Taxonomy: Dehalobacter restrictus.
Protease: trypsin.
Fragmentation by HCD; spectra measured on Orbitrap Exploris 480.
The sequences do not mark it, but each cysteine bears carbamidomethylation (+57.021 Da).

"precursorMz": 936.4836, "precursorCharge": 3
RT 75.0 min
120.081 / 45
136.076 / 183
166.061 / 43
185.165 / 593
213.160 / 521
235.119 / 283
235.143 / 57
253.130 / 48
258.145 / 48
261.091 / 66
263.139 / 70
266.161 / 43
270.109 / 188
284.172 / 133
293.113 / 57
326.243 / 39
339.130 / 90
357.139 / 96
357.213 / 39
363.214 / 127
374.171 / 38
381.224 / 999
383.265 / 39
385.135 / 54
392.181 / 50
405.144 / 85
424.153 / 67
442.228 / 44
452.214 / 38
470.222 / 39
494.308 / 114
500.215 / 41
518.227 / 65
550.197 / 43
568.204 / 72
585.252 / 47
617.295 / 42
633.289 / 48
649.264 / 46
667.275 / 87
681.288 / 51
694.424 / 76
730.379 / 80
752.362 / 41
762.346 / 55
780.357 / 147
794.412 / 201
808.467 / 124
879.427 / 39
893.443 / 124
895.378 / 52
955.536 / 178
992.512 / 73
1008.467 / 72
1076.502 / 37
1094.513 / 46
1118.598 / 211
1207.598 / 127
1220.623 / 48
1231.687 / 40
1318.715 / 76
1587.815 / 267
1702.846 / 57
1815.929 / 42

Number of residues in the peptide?
The peptide has 25 residues.

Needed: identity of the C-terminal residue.
Residue: lysine (K).

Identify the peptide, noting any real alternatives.
VIIGSMEYVLDPGDSLYFNSLIPHK
Match confidence: near certain, 99%

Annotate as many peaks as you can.
284.172 → y2 +HK
381.224 → y3 +P
494.308 → y4 +I
694.424 → y6 +SL
808.467 → y7 +N
955.536 → y8 +F
1118.598 → y9 +Y
1231.687 → y10 +L
1318.715 → y11 +S
1587.815 → y14 +PGD
794.412 → y14²⁺
1702.846 → y15 +D
1815.929 → y16 +L
213.160 → b2 +VI
326.243 → b3 +I
383.265 → b4 +G
730.379 → b7 +SME
893.443 → b8 +Y
992.512 → b9 +V
1220.623 → b11 +LD
266.161 → y2-H2O
363.214 → y3-H2O
185.165 → a2
235.119 → internal PH
235.143 → internal YV-CO
258.145 → internal IGS
261.091 → internal ME
263.139 → internal YV
270.109 → internal DPG
293.113 → internal EY
357.139 → internal PGDS
374.171 → internal EYV-H2O
385.135 → internal DPGD
392.181 → internal EYV
405.144 → internal GSME
424.153 → internal MEY
470.222 → internal PGDSL
633.289 → internal PGDSLY
120.081 → Imm-F
136.076 → Imm-Y

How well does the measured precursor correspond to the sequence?
Since the calculated m/z is 936.4823, the error works out to +1.4 ppm.

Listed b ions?
b2, b3, b4, b7, b8, b9 and b11.